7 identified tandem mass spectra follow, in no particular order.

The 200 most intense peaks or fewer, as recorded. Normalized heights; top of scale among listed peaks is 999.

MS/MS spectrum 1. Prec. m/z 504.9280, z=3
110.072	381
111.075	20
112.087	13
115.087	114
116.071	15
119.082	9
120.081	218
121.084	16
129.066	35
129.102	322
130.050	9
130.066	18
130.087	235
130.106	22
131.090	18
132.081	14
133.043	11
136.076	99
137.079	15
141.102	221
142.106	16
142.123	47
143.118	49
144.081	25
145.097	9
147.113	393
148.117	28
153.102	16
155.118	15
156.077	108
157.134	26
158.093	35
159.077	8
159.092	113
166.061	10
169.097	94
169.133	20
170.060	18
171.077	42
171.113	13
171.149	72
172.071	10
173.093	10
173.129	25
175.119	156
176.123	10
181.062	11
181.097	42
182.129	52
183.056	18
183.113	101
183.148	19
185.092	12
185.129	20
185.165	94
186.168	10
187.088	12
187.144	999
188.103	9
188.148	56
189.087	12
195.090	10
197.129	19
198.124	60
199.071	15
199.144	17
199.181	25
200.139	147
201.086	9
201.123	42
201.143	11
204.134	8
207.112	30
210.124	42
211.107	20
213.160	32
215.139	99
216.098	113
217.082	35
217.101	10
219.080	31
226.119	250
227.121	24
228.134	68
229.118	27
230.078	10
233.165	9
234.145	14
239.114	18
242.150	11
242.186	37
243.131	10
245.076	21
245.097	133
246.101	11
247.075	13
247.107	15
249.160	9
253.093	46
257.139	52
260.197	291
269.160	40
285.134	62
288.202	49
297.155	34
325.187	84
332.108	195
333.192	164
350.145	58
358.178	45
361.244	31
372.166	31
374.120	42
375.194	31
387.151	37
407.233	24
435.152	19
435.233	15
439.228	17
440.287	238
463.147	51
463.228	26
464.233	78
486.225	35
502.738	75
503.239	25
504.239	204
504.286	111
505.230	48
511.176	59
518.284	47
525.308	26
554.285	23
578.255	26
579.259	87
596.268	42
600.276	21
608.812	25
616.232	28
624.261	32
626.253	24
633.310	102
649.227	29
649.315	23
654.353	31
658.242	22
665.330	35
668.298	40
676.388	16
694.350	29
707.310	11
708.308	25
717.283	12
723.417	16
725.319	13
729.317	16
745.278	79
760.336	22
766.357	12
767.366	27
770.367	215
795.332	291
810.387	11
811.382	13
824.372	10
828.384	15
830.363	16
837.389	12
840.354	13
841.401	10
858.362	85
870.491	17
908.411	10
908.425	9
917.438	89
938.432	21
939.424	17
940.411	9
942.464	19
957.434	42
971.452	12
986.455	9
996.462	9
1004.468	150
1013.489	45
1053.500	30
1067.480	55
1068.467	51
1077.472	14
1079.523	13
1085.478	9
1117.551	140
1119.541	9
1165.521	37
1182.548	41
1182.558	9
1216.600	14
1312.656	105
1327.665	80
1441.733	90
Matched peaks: 147.113 y1, 260.197 y2, 518.284 y4, 633.310 y5, 770.367 y6, 917.438 y7, 1004.468 y8, 502.738 y8++, 1117.551 y9, 608.812 y10++, 1441.733 y12, 169.097 b2, 297.155 b3, 129.102 y1-H2O, 130.087 y1-NH3, 242.186 y2-H2O, 986.455 y8-H2O, 1327.665 y11-NH3, 141.102 a2, 269.160 a3, 325.187 PQV internal, 372.166 SFH internal, 374.120 DEE internal, 511.176 HDEE internal, 110.072 imm. H, 120.081 imm. F, 111.075 imm. H M+1, 121.084 imm. F M+1, 131.090 y1-NH3 M+1, 142.106 a2 M+1, 148.117 y1 M+1, 503.239 y8++ M+1
Best hit: APQVISFHDEEIK
ID confidence: 0.99
Calculated monoisotopic mass: 1511.7620 Da | Share of listed intensity explained: 32% | Backbone bonds with an ion: 11 of 12 | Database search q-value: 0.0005 | Taxon: Spodoptera frugiperda | Precursor neutral mass: 1511.762 Da

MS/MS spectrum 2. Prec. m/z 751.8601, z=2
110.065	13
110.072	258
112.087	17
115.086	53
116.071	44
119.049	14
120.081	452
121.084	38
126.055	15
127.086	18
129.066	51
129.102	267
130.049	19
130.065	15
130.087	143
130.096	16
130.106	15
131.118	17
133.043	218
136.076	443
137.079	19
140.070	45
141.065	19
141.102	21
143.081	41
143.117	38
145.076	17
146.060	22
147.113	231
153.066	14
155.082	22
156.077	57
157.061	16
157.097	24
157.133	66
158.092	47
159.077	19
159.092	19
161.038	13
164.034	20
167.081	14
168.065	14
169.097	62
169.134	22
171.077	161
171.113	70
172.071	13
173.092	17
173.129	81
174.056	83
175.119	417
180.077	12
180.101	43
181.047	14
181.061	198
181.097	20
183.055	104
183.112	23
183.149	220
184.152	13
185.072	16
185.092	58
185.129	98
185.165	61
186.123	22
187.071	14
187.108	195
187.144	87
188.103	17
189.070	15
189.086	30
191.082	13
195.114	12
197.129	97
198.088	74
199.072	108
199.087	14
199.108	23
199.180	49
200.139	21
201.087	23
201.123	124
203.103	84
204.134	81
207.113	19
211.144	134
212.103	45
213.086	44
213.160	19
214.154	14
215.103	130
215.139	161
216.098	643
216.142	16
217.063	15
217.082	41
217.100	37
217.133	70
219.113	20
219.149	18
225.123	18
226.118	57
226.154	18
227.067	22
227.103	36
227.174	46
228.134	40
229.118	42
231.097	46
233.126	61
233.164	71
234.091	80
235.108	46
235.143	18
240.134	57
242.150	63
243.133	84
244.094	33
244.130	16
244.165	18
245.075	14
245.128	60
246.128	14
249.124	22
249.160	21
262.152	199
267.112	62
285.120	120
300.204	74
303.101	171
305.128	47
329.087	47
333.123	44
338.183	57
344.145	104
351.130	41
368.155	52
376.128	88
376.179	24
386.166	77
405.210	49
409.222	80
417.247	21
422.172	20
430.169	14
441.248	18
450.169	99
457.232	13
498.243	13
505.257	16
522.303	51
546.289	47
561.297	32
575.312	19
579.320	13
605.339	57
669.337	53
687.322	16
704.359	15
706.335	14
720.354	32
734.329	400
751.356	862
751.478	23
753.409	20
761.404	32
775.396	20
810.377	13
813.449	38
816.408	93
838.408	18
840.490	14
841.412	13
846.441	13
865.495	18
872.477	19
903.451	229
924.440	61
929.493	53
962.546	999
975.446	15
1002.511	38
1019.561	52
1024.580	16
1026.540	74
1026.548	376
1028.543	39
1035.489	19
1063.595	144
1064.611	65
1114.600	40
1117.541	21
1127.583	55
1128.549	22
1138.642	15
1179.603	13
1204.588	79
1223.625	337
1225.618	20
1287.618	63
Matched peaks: 175.119 y1, 338.183 y2, 409.222 y3, 522.303 y4, 669.337 y5, 816.408 y6, 929.493 y7, 1026.540 y8, 1127.583 y9, 1287.618 y10, 216.098 b2, 376.128 b3, 158.092 y1-NH3, 605.339 y5-CH4SO, 865.495 y7-CH4SO, 962.546 y8-CH4SO, 505.257 y8-NH3++, 1063.595 y9-CH4SO, 1223.625 y10-CH4SO, 198.088 b2-H2O, 199.072 b2-NH3, 188.103 a2, 112.087 imm. R-NH3, 120.081 imm. F, 133.043 imm. C(cam), 136.076 imm. Y, 121.084 imm. F M+1, 137.079 imm. Y M+1
Best hit: SQC(cam)TPLFM(ox)LAYR
ID confidence: 0.99
Calculated monoisotopic mass: 1501.7058 Da | Share of listed intensity explained: 32% | Backbone bonds with an ion: 10 of 11 | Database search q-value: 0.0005 | Precursor neutral mass: 1501.706 Da

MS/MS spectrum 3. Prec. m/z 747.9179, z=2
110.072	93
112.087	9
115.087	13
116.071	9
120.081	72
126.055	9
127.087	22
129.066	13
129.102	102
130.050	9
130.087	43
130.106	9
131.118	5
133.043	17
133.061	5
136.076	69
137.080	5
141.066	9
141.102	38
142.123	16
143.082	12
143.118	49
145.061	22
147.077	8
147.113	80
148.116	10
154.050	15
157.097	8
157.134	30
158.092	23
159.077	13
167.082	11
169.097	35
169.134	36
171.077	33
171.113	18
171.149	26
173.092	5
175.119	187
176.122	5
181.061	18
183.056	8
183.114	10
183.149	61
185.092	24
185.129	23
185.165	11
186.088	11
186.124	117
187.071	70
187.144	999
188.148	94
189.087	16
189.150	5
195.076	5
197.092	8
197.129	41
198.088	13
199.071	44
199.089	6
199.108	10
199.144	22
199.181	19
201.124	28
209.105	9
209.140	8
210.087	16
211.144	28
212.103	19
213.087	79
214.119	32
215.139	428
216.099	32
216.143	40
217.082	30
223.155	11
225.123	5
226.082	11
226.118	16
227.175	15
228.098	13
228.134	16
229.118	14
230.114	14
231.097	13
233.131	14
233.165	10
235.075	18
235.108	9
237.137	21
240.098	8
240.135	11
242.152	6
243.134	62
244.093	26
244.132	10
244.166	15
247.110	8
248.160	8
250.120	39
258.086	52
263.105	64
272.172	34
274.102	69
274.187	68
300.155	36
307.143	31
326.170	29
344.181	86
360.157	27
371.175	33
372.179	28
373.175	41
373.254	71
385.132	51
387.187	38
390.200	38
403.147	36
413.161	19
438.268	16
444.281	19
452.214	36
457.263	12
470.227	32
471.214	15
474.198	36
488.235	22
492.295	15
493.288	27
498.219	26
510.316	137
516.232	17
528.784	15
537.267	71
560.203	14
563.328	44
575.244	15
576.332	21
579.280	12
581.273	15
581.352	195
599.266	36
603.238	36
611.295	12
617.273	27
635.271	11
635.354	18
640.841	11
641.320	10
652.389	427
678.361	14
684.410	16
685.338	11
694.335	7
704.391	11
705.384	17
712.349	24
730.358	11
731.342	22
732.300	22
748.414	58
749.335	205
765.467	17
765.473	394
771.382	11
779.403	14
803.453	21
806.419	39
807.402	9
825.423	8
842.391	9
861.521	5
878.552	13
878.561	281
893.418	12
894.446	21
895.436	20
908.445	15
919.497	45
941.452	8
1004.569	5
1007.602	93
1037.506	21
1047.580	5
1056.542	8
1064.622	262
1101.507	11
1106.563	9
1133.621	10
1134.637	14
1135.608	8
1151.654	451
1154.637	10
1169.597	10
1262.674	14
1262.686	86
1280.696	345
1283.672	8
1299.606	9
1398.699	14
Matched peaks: 175.119 y1, 274.187 y2, 373.254 y3, 510.316 y4, 581.352 y5, 652.389 y6, 765.473 y7, 878.561 y8, 1007.602 y9, 1064.622 y10, 1151.654 y11, 576.332 y11++, 1280.696 y12, 215.139 b2, 344.181 b3, 488.235 b5, 617.273 b6, 730.358 b7, 158.092 y1-NH3, 493.288 y4-NH3, 1134.637 y11-NH3, 1262.686 y12-H2O, 197.129 b2-H2O, 326.170 b3-H2O, 470.227 b5-H2O, 599.266 b6-H2O, 712.349 b7-H2O, 187.144 a2, 115.087 AA-CO internal, 143.082 AA internal, 145.061 SG internal, 157.134 LA-CO internal, 159.077 GE-CO internal, 171.149 VV-CO internal, 185.129 LA internal, 187.071 GE internal, 189.087 ES-CO internal, 199.071 ES-H2O internal, 199.144 VV internal, 199.181 LL-CO internal, 209.105 AH internal, 209.140 HV-CO internal, 217.082 ES internal, 225.123 LE-H2O internal, 227.175 LL internal, 237.137 HV internal, 243.134 LE internal, 274.102 ESG internal, 300.155 GEL internal, 387.187 LESG internal, 403.147 ESGE internal, 110.072 imm. H, 112.087 imm. R-NH3, 176.122 y1 M+1, 188.148 a2 M+1, 189.150 a2 M+2, 216.143 b2 M+1
Best hit: TLESGELLAAHVVR
ID confidence: 0.99
Calculated monoisotopic mass: 1493.8202 Da | Share of listed intensity explained: 64% | Backbone bonds with an ion: 12 of 13 | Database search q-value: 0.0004 | Precursor neutral mass: 1493.821 Da

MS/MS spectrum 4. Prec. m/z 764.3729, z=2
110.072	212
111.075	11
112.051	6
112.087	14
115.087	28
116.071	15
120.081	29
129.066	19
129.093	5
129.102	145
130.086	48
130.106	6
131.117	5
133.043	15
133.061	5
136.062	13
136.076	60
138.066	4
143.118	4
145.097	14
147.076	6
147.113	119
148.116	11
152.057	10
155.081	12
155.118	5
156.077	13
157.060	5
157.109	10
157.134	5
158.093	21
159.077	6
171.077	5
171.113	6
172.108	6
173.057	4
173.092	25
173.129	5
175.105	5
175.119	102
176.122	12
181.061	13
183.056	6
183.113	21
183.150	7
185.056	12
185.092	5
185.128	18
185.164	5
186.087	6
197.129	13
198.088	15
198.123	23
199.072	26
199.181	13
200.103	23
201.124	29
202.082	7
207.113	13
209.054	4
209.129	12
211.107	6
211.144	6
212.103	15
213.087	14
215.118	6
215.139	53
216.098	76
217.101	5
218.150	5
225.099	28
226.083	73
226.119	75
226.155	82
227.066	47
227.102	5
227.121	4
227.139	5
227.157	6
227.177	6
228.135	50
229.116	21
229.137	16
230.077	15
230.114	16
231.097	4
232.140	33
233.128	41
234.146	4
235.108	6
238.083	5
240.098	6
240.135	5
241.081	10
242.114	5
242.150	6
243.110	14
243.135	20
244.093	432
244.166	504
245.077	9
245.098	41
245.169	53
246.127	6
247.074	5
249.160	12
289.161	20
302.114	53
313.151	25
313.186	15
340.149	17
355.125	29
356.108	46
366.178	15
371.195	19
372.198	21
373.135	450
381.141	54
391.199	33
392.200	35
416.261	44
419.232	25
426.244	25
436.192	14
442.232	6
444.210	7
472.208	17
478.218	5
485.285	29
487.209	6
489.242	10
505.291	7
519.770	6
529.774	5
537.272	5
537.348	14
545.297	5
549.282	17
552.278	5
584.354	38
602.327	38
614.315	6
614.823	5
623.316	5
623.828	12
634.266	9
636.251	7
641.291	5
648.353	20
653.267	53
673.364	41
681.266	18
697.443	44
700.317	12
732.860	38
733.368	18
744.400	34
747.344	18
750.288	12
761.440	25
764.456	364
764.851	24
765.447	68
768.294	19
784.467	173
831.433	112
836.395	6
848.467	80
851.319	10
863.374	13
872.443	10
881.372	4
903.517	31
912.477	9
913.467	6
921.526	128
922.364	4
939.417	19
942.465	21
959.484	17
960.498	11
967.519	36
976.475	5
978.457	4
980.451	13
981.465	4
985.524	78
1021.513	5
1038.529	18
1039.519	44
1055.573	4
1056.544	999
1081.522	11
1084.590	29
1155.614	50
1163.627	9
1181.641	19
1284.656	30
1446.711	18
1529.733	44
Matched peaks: 175.119 y1, 232.140 y2, 416.261 y4, 602.327 y6, 673.364 y7, 744.400 y8, 831.433 y9, 959.484 y10, 1056.544 y11, 1155.614 y12, 1284.656 y13, 244.093 b2, 373.135 b3, 472.208 b4, 157.109 y1-H2O, 158.093 y1-NH3, 942.465 y10-NH3, 1038.529 y11-H2O, 1039.519 y11-NH3, 519.770 y11-H2O++, 226.083 b2-H2O, 227.066 b2-NH3, 355.125 b3-H2O, 356.108 b3-NH3, 216.098 a2, 444.210 a4, 129.066 AG internal, 143.118 IG-CO internal, 157.134 AI-CO internal, 159.077 SA internal, 171.113 IG internal, 185.128 AI internal, 197.129 VP internal, 198.123 PQ-CO internal, 200.103 AAG internal, 212.103 SAA-H2O internal, 226.119 PQ internal, 230.114 SAA internal, 242.150 AIG internal, 313.151 PQS internal, 371.195 GEAI internal, 112.087 imm. R-NH3, 176.122 y1 M+1, 217.101 a2 M+1, 245.098 b2 M+1
Best hit: NEEVPQSAAGEAIGR
ID confidence: 0.99
Calculated monoisotopic mass: 1526.7325 Da | Share of listed intensity explained: 43% | Backbone bonds with an ion: 11 of 14 | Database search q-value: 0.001 | Taxon: Spodoptera frugiperda | Precursor neutral mass: 1526.731 Da

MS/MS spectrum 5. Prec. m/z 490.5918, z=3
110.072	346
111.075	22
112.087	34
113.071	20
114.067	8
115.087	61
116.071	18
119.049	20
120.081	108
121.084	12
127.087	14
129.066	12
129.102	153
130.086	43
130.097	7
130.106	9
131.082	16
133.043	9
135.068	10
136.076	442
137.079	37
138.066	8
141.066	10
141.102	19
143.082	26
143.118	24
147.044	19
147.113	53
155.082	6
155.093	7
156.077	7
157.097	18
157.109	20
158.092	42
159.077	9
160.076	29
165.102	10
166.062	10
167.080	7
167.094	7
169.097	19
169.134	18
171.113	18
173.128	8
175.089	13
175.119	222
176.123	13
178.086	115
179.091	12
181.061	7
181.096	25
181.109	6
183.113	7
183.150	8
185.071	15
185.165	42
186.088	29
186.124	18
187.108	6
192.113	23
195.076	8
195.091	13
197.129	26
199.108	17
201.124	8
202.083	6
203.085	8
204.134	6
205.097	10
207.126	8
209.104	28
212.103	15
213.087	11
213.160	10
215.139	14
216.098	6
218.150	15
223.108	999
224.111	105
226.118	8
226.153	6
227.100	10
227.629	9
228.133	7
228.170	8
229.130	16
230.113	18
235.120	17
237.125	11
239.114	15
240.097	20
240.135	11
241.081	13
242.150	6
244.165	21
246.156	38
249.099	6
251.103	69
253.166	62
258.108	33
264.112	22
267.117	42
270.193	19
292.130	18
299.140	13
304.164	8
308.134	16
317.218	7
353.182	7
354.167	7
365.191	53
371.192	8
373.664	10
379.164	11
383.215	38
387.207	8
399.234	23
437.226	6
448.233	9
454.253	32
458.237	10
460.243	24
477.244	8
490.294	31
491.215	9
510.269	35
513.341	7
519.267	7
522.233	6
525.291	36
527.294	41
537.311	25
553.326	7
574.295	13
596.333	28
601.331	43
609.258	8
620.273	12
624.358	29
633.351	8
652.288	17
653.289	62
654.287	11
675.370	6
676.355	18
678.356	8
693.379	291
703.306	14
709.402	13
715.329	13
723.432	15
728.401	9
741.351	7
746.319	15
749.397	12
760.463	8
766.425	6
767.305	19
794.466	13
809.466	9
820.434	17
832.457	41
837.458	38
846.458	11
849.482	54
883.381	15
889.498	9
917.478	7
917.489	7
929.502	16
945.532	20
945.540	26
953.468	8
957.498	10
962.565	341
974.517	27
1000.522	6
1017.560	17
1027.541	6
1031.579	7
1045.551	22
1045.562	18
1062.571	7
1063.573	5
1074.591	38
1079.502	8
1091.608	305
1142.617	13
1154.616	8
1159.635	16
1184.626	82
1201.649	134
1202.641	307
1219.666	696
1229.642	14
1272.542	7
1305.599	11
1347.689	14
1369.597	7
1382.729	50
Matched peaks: 175.119 y1, 246.156 y2, 383.215 y3, 192.113 y3++, 454.253 y4, 227.629 y4++, 525.291 y5, 693.379 y7, 849.482 y8, 962.565 y9, 1091.608 y10, 1219.666 y11, 1382.729 y12, 251.103 b2, 379.164 b3, 157.109 y1-H2O, 158.092 y1-NH3, 229.130 y2-NH3, 437.226 y4-NH3, 676.355 y7-NH3, 832.457 y8-NH3, 945.540 y9-NH3, 1074.591 y10-NH3, 1201.649 y11-H2O, 1202.641 y11-NH3, 601.331 y11-H2O++, 223.108 a2, 115.087 AA-CO internal, 141.102 PA-CO internal, 143.082 AA internal, 169.097 PA internal, 181.109 AH-CO internal, 209.104 AH internal, 230.113 QE-CO internal, 240.097 QE-H2O internal, 240.135 PAA internal, 258.108 QE internal, 270.193 LR internal, 292.130 YQ internal, 353.182 QEL-H2O internal, 371.192 QEL internal, 399.234 ELR internal, 448.233 PAAAH internal, 519.267 PAAAHA internal, 527.294 QELR internal, 110.072 imm. H, 112.087 imm. R-NH3, 136.076 imm. Y, 111.075 imm. H M+1, 137.079 imm. Y M+1, 176.123 y1 M+1, 224.111 a2 M+1
Best hit: SYQELRPAAAHAR
ID confidence: 0.99
Calculated monoisotopic mass: 1468.7535 Da | Share of listed intensity explained: 67% | Backbone bonds with an ion: 11 of 12 | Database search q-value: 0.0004 | Precursor neutral mass: 1468.754 Da

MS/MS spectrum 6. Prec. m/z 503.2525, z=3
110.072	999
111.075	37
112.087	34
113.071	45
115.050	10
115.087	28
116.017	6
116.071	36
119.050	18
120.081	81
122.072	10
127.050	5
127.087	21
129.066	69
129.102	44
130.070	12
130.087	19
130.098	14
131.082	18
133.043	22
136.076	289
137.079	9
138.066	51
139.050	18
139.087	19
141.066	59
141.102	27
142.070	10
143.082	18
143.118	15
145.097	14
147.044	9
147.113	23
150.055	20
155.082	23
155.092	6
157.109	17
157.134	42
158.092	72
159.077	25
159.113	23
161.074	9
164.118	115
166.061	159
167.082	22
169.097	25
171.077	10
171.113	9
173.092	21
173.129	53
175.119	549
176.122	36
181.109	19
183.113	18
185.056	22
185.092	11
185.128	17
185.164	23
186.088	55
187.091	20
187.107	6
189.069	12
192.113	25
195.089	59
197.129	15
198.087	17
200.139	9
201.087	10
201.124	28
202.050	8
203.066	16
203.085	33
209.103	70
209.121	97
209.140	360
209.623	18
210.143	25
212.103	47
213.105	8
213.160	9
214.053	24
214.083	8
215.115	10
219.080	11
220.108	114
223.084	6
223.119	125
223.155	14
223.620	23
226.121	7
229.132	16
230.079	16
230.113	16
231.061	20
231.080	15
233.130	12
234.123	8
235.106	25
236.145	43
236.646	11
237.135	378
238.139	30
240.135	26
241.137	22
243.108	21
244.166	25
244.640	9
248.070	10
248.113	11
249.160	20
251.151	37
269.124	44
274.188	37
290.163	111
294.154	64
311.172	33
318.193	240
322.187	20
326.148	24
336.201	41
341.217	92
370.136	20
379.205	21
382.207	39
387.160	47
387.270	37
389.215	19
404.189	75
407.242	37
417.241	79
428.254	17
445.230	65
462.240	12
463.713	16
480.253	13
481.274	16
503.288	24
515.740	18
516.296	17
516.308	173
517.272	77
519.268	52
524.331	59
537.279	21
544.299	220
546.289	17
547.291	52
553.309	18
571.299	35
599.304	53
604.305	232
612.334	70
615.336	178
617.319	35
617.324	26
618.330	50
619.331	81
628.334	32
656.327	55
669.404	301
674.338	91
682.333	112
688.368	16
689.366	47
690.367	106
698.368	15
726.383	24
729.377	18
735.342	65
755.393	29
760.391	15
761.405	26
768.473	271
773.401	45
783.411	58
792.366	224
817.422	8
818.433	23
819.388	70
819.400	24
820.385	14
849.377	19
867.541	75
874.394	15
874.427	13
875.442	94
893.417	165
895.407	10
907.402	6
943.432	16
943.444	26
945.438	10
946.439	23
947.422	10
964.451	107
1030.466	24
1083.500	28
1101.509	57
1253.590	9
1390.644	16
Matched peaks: 175.119 y1, 404.189 y3, 517.272 y4, 604.305 y5, 735.342 y6, 792.366 y7, 893.417 y8, 964.451 y9, 1101.509 y10, 237.135 b2, 294.154 b3, 407.242 b4, 544.299 b5, 615.336 b6, 773.401 b8, 157.109 y1-H2O, 158.092 y1-NH3, 387.160 y3-NH3, 946.439 y9-H2O, 947.422 y9-NH3, 1083.500 y10-H2O, 698.368 b7-H2O, 755.393 b8-H2O, 209.140 a2, 516.308 a5, 131.082 TG-CO internal, 141.066 TG-H2O internal, 143.118 GL-CO internal, 145.097 AT-CO internal, 155.082 AT-H2O internal, 159.077 TG internal, 161.074 GM-CO internal, 171.113 GL internal, 173.092 AT internal, 173.129 SL-CO internal, 181.109 HA-CO internal, 183.113 SL-H2O internal, 189.069 GM internal, 195.089 HG internal, 201.124 SL internal, 209.103 HA internal, 212.103 ATG-H2O internal, 219.080 MS internal, 223.155 LH-CO internal, 230.079 ND internal, 230.113 ATG internal, 251.151 LH internal, 322.187 LHA internal, 445.230 HGLH internal, 110.072 imm. H, 112.087 imm. R-NH3, 111.075 imm. H M+1, 142.070 TG-H2O internal M+1, 176.122 y1 M+1, 210.143 a2 M+1, 213.105 ATG-H2O internal M+1, 238.139 b2 M+1
Best hit: VHGLHATGMSLNDR
ID confidence: 0.99
Calculated monoisotopic mass: 1506.7361 Da | Share of listed intensity explained: 48% | Backbone bonds with an ion: 11 of 13 | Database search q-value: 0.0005 | Precursor neutral mass: 1506.736 Da

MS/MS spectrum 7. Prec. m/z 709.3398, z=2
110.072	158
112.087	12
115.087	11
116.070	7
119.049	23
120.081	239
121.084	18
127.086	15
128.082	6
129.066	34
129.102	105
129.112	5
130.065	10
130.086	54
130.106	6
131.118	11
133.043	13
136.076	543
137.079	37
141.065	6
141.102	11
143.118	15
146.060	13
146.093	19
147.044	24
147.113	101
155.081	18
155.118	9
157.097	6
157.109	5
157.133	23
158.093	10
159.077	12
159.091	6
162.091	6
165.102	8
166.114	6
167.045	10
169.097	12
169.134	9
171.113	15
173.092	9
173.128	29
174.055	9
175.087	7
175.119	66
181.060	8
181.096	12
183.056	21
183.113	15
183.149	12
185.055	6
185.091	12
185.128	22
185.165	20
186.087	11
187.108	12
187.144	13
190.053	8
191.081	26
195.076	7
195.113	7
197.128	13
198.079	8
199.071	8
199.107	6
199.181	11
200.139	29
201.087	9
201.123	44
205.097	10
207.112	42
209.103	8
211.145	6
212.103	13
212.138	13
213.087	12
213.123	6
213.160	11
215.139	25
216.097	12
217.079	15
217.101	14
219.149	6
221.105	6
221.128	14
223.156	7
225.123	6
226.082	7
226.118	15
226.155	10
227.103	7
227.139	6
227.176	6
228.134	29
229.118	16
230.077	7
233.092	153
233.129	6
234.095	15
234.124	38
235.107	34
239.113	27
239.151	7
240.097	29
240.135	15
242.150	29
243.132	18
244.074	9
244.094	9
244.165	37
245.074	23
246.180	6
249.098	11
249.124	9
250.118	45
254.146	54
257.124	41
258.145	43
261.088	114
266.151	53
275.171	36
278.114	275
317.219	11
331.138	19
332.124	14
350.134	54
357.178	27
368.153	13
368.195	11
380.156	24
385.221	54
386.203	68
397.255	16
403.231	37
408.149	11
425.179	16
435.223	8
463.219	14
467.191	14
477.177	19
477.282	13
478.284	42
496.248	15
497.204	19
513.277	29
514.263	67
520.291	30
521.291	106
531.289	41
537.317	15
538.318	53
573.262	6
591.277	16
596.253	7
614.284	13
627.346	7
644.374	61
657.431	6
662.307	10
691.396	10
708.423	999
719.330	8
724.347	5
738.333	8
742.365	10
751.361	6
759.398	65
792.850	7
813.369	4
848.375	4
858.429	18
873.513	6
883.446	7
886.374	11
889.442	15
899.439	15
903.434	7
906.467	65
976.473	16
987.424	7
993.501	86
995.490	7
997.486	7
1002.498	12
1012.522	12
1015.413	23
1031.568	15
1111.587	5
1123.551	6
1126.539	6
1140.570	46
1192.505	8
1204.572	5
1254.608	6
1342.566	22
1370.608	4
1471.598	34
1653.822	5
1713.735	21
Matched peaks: 147.113 y1, 275.171 y2, 403.231 y3, 531.289 y4, 644.374 y5, 759.398 y6, 906.467 y7, 993.501 y8, 1140.570 y9, 1254.608 y10, 278.114 b2, 425.179 b3, 129.102 y1-H2O, 130.086 y1-NH3, 258.145 y2-NH3, 385.221 y3-H2O, 386.203 y3-NH3, 513.277 y4-H2O, 514.263 y4-NH3, 627.346 y5-NH3, 889.442 y7-NH3, 976.473 y8-NH3, 1123.551 y9-NH3, 261.088 b2-NH3, 250.118 a2, 201.123 DI-CO internal, 207.112 FS-CO internal, 229.118 DI internal, 235.107 FS internal, 242.150 IQ internal, 257.124 QQ internal, 332.124 SFD-H2O internal, 350.134 SFD internal, 357.178 DIQ internal, 463.219 SFDI internal, 497.204 FSFD internal, 120.081 imm. F, 136.076 imm. Y, 121.084 imm. F M+1, 137.079 imm. Y M+1
Best hit: YNFSFDIQQQK
ID confidence: 0.99
Calculated monoisotopic mass: 1416.6674 Da | Share of listed intensity explained: 43% | Backbone bonds with an ion: 10 of 10 | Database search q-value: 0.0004 | Precursor neutral mass: 1416.665 Da

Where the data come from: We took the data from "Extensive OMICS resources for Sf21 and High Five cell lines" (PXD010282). Organisms in this study: Spodoptera frugiperda and Trichoplusia ni. Peptides were produced with trypsin as the protease. Multiply charged fragments may be listed at their singly charged m/z, since the data were charge-deconvoluted.